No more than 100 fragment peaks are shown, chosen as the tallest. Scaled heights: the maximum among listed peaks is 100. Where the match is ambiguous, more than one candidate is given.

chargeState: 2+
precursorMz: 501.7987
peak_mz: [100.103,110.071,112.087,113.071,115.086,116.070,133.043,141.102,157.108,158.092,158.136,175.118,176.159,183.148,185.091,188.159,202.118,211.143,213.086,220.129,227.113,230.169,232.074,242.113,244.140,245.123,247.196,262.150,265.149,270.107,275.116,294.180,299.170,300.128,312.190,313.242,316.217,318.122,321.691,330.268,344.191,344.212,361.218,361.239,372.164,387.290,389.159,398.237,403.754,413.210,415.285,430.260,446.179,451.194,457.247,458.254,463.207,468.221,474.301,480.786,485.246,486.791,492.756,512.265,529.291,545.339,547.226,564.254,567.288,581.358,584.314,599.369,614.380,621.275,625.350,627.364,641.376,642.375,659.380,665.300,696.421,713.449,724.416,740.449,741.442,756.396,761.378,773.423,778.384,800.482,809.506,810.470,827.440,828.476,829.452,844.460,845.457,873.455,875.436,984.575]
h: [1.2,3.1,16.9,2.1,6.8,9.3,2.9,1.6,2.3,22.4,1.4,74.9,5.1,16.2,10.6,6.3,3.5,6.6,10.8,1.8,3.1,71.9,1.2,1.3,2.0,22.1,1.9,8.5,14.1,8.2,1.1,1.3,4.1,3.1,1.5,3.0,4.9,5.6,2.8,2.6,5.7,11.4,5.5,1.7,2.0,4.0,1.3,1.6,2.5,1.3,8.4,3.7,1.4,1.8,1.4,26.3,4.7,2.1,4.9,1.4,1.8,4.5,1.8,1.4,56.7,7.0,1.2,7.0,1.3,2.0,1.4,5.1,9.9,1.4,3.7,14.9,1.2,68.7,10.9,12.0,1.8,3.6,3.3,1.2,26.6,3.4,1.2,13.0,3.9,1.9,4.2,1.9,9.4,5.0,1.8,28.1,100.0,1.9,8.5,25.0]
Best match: [+229.1629]-NNALVSR
Estimated confidence: high, 99%
Mods: a TMT 6/10/11-plex tag on the N-terminus; Calculated monoisotopic mass: 1001.5821 Da; Precursor error: +0.8 ppm; Bond coverage: 6 of 6; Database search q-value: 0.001; Precursor neutral mass: 1001.583 Da
Ion assignments: imm R-NH3 (112.087), y1-H2O (157.108), y1-NH3 (158.092), y1 (175.118), tag ion (230.169), y2-H2O (244.140), y2-NH3 (245.123), y2 (262.150), int NAL (299.170), a1 (316.217), y3-NH3 (344.191), b1 (344.212), y3 (361.218), int NALV (398.237), a2 (430.260), b2 (458.254), y4 (474.301), b3-NH3 (512.265), b3 (529.291), y5 (545.339), a4 (614.380), b4-NH3 (625.350), y6-H2O (641.376), b4 (642.375), y6 (659.380), a5 (713.449), b5-NH3 (724.416), b5 (741.442), a6 (800.482), b6-H2O (810.470), b6 (828.476)

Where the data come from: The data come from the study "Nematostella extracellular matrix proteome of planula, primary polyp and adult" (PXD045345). The sample derives from Nematostella vectensis. The sample: material: decellularized mesoglea (extracellular matrix). Protease: trypsin. Instrument used: Q Exactive.